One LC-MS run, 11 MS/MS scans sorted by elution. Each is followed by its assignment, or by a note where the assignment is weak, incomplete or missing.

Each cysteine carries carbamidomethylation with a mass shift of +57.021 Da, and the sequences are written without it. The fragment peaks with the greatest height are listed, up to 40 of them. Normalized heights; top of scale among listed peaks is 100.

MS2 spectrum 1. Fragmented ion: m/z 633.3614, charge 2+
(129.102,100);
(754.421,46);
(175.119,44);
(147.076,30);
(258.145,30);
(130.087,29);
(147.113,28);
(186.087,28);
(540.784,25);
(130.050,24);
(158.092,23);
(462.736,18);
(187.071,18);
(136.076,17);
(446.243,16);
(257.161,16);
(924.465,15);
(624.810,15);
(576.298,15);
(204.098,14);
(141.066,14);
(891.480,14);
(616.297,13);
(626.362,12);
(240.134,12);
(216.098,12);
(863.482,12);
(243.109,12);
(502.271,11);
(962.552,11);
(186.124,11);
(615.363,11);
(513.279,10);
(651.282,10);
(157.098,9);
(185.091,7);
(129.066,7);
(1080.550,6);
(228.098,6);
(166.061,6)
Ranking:
1) RDIQIQHVQK selected as M+1 [99%]
Molecular formula: C54H93N19O16; Matched intensity: 41%; Source protein: gamma-glutamyl-gamma-aminobutyrate hydrolase (TDE_0444, Q73QJ9)
Peak annotations: y1 = 147.113, b4 = 513.279, b5 = 626.362, b6 = 754.421, b7 = 891.480, b7++ = 446.243, y1-H2O = 129.102, y1-NH3 = 130.087, y2-H2O = 257.161, y2-NH3 = 258.145, a7 = 863.482

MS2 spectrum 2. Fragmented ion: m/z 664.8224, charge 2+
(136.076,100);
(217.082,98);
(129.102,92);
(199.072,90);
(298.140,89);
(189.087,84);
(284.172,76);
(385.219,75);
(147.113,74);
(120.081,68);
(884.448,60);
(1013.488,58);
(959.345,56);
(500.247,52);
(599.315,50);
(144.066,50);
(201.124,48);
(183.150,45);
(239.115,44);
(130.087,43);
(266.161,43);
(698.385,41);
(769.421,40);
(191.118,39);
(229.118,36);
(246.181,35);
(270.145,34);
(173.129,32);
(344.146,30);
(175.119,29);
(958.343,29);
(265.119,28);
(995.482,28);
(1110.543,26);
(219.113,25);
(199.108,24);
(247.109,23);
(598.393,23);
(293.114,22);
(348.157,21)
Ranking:
1) DTVEDAVVDTHK [99%]
Molecular formula: C55H89N15O23; Matched intensity: 65%; Source protein: Elongation factor P (efp, Q73P31)
Peak annotations: y1 = 147.113, y2 = 284.172, y3 = 385.219, y4 = 500.247, y5 = 599.315, y6 = 698.385, y7 = 769.421, y8 = 884.448, y9 = 1013.488, b2 = 217.082, y1-H2O = 129.102, y1-NH3 = 130.087, y2-H2O = 266.161, y9-H2O = 995.482, b2-H2O = 199.072, b3-H2O = 298.140, a2 = 189.087, int TV-CO = 173.129, int TV = 201.124, int VE = 229.118, int TH = 239.115, int VED = 344.146

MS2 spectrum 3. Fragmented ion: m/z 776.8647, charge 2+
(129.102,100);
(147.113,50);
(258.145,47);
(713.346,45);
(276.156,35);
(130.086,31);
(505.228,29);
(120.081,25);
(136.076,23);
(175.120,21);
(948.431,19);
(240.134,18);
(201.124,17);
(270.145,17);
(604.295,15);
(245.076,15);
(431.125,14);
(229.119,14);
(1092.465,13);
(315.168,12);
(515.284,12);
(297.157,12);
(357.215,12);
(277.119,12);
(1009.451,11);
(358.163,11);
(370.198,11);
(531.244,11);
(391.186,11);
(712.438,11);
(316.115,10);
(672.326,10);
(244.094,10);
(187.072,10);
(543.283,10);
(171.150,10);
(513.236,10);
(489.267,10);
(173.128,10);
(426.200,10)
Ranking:
1) KGEEVEFEVNDEK selected as M+1 [99%]
Molecular formula: C66H102N16O27; Matched intensity: 68%; Source protein: Transcription elongation factor GreA (greA, Q73J81)
Peak annotations: y1 = 147.113, y2 = 276.156, y3 = 391.186, y4 = 505.228, y5 = 604.295, y8 = 1009.451, b3 = 315.168, b5 = 543.283, b6 = 672.326, b8 = 948.431, y1-H2O = 129.102, y1-NH3 = 130.086, y2-H2O = 258.145, y6-H2O++ = 358.163, b3-H2O = 297.157, b4-H2O = 426.200, a5 = 515.284, int GE = 187.072, int EV-CO = 201.124, int EV = 229.119, int DE = 245.076, int EF = 277.119, int GEE = 316.115, immonium F = 120.081

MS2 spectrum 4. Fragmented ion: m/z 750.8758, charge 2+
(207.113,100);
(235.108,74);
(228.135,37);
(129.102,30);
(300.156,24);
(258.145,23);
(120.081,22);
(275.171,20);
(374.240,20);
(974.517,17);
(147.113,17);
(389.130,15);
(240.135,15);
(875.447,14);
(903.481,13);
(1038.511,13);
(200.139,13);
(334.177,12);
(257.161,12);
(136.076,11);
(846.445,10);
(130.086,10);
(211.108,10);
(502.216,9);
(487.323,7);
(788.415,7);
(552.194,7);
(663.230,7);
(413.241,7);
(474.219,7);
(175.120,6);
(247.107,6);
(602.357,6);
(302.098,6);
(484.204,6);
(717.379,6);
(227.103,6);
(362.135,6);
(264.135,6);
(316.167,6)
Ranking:
1) SFVQYSADDIVQK selected as M+1 [99%]
Molecular formula: C67H102N16O23; Matched intensity: 75%; Source protein: Sigma factor regulatory protein, putative (TDE_0630, Q73Q14)
Peak annotations: y1 = 147.113, y2 = 275.171, y3 = 374.240, y4 = 487.323, y5 = 602.357, y6 = 717.379, y7 = 788.415, y8 = 875.447, y9 = 1038.511, b2 = 235.108, b3 = 334.177, y1-H2O = 129.102, y1-NH3 = 130.086, y2-H2O = 257.161, y2-NH3 = 258.145, b3-H2O = 316.167, a2 = 207.113, int VQ-CO = 200.139, int VQ = 228.135, int ADD = 302.098, int SADD = 389.130, immonium F = 120.081, immonium Y = 136.076

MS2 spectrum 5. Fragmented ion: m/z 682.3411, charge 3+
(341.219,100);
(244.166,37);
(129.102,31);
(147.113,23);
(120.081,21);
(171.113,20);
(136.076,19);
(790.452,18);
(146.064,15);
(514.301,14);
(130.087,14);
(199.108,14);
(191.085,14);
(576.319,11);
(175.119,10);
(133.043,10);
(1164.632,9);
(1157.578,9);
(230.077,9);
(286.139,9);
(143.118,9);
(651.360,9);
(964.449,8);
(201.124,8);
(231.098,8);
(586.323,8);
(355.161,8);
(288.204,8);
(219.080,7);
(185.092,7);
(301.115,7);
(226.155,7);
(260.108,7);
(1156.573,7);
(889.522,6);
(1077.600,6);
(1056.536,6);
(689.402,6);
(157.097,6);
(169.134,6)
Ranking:
1) VCTEVNALTFQEHPELR selected as M+2 [90%]
Molecular formula: C88H139N25O29S; Matched intensity: 17%; Source protein: diguanylate cyclase (TDE_2725, Q73J51)
Peak annotations: y1 = 175.119, y2 = 288.204, y4 = 514.301, y5 = 651.360, y9 = 1156.573, b2 = 260.108, immonium F = 120.081, immonium C(cam) = 133.043, y9 isotope = 1157.578

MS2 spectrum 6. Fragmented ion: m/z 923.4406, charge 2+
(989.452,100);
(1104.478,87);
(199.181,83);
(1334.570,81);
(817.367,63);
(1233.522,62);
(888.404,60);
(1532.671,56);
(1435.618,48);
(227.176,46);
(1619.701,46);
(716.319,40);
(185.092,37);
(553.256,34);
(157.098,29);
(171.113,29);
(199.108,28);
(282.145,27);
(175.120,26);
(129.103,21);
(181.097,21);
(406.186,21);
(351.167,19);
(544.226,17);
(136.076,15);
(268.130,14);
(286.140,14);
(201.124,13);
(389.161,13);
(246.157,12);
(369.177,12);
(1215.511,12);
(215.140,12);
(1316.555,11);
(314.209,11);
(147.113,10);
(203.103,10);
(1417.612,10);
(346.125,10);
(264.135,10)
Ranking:
1) ELPAEHFILACDTN[Deamidated]SK [35%]
2) LQPACSNPLTLDECAR selected as M+1 [20%]
3) ELPAEHFILACDTNSK selected as M+1 [5%]
Peak annotations for the leading candidate: y1 = 147.113, y1-H2O = 129.103, a2 = 215.140

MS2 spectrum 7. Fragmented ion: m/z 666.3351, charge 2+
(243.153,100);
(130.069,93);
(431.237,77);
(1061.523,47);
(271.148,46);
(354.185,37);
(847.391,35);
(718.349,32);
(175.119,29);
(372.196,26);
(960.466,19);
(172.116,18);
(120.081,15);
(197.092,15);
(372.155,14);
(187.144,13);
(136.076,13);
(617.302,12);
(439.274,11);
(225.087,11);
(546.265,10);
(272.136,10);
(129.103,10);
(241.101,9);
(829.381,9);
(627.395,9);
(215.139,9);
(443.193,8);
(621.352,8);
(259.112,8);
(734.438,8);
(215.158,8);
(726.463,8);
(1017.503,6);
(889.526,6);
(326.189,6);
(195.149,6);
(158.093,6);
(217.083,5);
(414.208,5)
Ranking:
1) [Delta:H(2)C(2)]-IMTIETADAANR [80%]
Peak annotations: y1 = 175.119, y4 = 431.237, y5 = 546.265, y6 = 617.302, y7 = 718.349, y8 = 847.391, y10 = 1061.523, b2 = 271.148, b3 = 372.196, y1-NH3 = 158.093, y2-NH3 = 272.136, y4-NH3 = 414.208, y8-H2O = 829.381, b3-H2O = 354.185, a2 = 243.153, int TI-CO = 187.144, int TI = 215.139, int DAAN = 372.155

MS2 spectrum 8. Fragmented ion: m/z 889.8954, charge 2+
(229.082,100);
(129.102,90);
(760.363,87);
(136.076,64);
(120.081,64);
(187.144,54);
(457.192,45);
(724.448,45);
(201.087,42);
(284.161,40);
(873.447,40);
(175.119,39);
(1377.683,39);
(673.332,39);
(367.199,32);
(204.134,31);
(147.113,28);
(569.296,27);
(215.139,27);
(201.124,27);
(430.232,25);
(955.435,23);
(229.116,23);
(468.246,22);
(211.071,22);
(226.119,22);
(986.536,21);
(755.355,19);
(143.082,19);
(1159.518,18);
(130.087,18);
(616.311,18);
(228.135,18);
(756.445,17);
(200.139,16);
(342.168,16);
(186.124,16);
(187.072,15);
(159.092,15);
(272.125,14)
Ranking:
1) [Acetyl]-ADIDYGFAEADTTYGK [85%]
Molecular formula: C79H111N17O30; Matched intensity: 53%; Source protein: Small ribosomal subunit protein uS3 (rpsC, Q73PM6)
Peak annotations: y1 = 147.113, y2 = 204.134, y3 = 367.199, y4 = 468.246, y5 = 569.296, y7 = 755.355, y9 = 955.435, y11 = 1159.518, b2 = 229.082, b3 = 342.168, b4 = 457.192, y1-H2O = 129.102, y1-NH3 = 130.087, y2-H2O = 186.124, b2-H2O = 211.071, a2 = 201.087, int AD = 187.072, int AEA = 272.125, immonium F = 120.081, immonium Y = 136.076

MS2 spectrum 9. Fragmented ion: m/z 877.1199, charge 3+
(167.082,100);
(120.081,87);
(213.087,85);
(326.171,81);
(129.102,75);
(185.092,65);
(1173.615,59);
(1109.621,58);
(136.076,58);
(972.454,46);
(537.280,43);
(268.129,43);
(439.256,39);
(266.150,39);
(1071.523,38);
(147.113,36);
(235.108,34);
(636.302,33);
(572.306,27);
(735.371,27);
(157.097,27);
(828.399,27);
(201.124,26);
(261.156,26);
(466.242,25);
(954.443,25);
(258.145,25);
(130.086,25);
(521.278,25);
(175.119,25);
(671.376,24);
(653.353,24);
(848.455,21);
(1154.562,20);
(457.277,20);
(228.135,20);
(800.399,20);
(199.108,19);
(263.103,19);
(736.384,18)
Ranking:
1) LNTHASGFSGVTPSVPDILVDM[Oxidation]LNK selected as M+1 [99%]
Molecular formula: C115H186N30O38S; Matched intensity: 62%; Source protein: Histidine ammonia-lyase (hutH, Q73Q56)
Peak annotations: y1 = 147.113, y2 = 261.156, y4 = 521.278, y5 = 636.302, y6 = 735.371, y7 = 848.455, y10 = 1173.615, b2 = 228.135, b4 = 466.242, b5 = 537.280, b8 = 828.399, b10 = 972.454, b11 = 1071.523, y1-H2O = 129.102, y1-NH3 = 130.086, y4-CH4SO = 457.277, y5-CH4SO = 572.306, y6-CH4SO = 671.376, y10-CH4SO = 1109.621, b10-H2O = 954.443, b12-H2O = 1154.562, int GVT = 258.145, int PDI = 326.171, int PDIL = 439.256, int PDILVD = 653.353, immonium F = 120.081

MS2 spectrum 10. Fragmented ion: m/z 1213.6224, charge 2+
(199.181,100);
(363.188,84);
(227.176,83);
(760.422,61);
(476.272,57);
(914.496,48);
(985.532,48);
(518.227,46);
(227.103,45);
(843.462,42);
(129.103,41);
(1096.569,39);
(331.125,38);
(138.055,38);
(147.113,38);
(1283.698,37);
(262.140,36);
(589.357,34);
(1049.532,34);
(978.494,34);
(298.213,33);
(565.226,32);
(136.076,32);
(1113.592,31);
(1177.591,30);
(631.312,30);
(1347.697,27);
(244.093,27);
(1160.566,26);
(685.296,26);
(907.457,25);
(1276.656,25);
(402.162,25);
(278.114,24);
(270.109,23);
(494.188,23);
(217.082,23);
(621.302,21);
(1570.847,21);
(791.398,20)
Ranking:
1) LIASENYSSLAVQAAM[Oxidation]GNLLTDK selected as M+1 [99%]
Molecular formula: C104H173N27O37S; Matched intensity: 80%; Source protein: Serine hydroxymethyltransferase (glyA, Q73JA7)
Peak annotations: y1 = 147.113, y2 = 262.140, y3 = 363.188, y4 = 476.272, y5 = 589.357, y7 = 760.422, y8 = 907.457, y9 = 978.494, y10 = 1049.532, y11 = 1177.591, y12 = 1276.656, y13 = 1347.697, b2 = 227.176, b3 = 298.213, b7 = 791.398, y1-H2O = 129.103, y8-CH4SO = 843.462, y9-CH4SO = 914.496, y10-CH4SO = 985.532, y11-CH4SO = 1113.592, y11-NH3 = 1160.566, y13-CH4SO = 1283.698, y16-CH4SO = 1570.847, a2 = 199.181, int SE = 217.082, int EN = 244.093, int NY = 278.114, int SEN = 331.125, int ASEN = 402.162, int SENY = 494.188, immonium Y = 136.076

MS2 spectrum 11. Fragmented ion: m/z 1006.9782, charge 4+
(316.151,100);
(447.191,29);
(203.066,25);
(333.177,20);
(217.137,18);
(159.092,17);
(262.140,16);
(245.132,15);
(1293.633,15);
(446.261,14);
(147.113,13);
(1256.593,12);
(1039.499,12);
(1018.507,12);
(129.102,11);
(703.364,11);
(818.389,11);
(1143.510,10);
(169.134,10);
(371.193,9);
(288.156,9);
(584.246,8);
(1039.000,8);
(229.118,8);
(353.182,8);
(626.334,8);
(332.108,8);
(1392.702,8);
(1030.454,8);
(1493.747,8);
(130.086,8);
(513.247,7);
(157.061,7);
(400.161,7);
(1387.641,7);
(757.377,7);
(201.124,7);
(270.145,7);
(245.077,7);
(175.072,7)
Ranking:
1) SDLMLWSDEIHFDLIMPGYEHTVFQSIDEQLADK selected as M+2 [90%]
Molecular formula: C181H268N42O58S2; Matched intensity: 86%; Source protein: cysteine-S-conjugate beta-lyase (TDE_1669, Q73M41)
Peak annotations: y1 = 147.113, y2 = 262.140, y3 = 333.177, y4 = 446.261, y6 = 703.364, y7 = 818.389, y9 = 1018.507, y11 = 1293.633, y12 = 1392.702, y13 = 1493.747, y18++ = 1039.000, b2 = 203.066, b3 = 316.151, b4 = 447.191, y1-H2O = 129.102, y1-NH3 = 130.086, a2 = 175.072, a3 = 288.156, int TV = 201.124, int LM-CO = 217.137, int DL = 229.118, int DE = 245.077, int LM = 245.132, int SDE = 332.108, int EQL-H2O = 353.182, int EQL = 371.193, int HFD = 400.161, int IHFD = 513.247, int PGYEH = 584.246, immonium W = 159.092, y18++ isotope = 1039.499

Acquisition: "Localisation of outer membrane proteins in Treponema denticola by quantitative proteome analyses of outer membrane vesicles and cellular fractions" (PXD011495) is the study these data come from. Material from Treponema denticola ATCC 35405 was analysed. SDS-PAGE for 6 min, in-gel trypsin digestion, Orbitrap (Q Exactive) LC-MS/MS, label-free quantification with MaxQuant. Recorded for this sample: strain: ATCC 35405. The digesting enzyme was trypsin. MS instrument: Q Exactive | fragmentation: HCD.